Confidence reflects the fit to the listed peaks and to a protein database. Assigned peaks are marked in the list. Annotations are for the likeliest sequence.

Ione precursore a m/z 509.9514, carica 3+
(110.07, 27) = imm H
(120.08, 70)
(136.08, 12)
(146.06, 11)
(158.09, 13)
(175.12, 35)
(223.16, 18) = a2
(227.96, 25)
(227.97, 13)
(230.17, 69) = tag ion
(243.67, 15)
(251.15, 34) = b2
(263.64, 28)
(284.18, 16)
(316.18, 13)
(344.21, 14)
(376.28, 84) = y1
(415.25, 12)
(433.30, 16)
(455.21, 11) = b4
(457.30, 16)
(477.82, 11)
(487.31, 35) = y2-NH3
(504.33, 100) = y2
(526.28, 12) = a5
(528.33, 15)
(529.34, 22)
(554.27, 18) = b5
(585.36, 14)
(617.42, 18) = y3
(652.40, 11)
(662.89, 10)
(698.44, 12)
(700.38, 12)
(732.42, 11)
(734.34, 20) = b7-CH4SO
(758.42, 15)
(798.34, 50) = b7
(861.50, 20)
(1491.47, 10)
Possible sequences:
1) HLM(+15.99)GVEDLLQK(+229.16) | 0.99
Mods: oxidation on M3 and a TMT 6/10/11-plex tag on K11 | Chemical formula: C64[13C]4H115N16[15N]O20S | Precursor error: -0.4 ppm | Explained intensity: 51% | Backbone bonds with an ion: 7 of 10 | Source protein: Spectrin beta chain (beta-Spec, Q00963) | Protein's organism: Drosophila melanogaster | Residues the ladder does not order: H1-L2, M3-G4, E6-D7

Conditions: Origin (species): Drosophila melanogaster. Experimental condition: material: embryos; time: 18-24 h after egg laying; extract: anti-HA immunoprecipitation; mixed conditions: BRWD3-HA IP and Oregon-R control IP, 3 replicates each. The enzyme used for digestion was trypsin. Spectra were recorded on Orbitrap Fusion using HCD fragmentation.